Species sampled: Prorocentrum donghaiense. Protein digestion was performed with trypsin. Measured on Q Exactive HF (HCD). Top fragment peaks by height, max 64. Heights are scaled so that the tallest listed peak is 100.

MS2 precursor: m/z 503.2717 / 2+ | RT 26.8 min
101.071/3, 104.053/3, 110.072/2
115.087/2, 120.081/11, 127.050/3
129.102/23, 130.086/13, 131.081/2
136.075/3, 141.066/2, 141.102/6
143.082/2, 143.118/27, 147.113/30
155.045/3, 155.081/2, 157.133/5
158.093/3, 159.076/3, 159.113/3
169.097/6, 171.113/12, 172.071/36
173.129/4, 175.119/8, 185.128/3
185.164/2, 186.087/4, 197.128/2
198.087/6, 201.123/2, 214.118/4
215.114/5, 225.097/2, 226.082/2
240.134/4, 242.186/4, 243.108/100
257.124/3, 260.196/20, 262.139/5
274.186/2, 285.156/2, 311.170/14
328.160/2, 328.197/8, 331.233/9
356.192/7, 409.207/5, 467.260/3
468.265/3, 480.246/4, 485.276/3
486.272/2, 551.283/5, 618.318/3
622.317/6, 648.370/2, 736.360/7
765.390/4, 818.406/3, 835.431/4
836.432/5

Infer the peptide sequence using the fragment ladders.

Precursor neutral mass is 1004.529 Da (m/z 503.2717, charge state 2+).

Beginning at water plus a proton (19.018), read the y ions from the C-terminus:
y1 147.113: +128.095 = K
y2 262.139: +115.026 = D
y3 409.207: +147.068 = F
y4 480.246: +71.039 = A
y5 551.283: +71.037 = A
y6 622.317: +71.034 = A
y7 736.360: +114.043 = N
y8 835.431: +99.071 = V
What remains between the final y ion and the whole peptide (MH+)? 170.11 = a gap, perhaps A + V, or G + L/I

Combined: (170.11 Da)VNAAAFDK. These steps give only the mass of each gap.

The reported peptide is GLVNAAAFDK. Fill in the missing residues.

170.11 Da is GL, whose residues add up to 170.106.
Calculated mass 1004.529 Da; observed 1004.529 Da.

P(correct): 99%
Identified fragments: {"147.113": "y1", "262.139": "y2", "409.207": "y3", "480.246": "y4", "551.283": "y5", "622.317": "y6", "736.360": "y7", "835.431": "y8", "171.113": "b2", "129.102": "y1-H2O", "130.086": "y1-NH3", "818.406": "y8-NH3", "143.118": "a2", "242.186": "a3", "214.118": "internal AAA", "257.124": "internal NAA", "285.156": "internal VNA", "328.160": "internal NAAA", "356.192": "internal VNAA", "120.081": "imm. F"}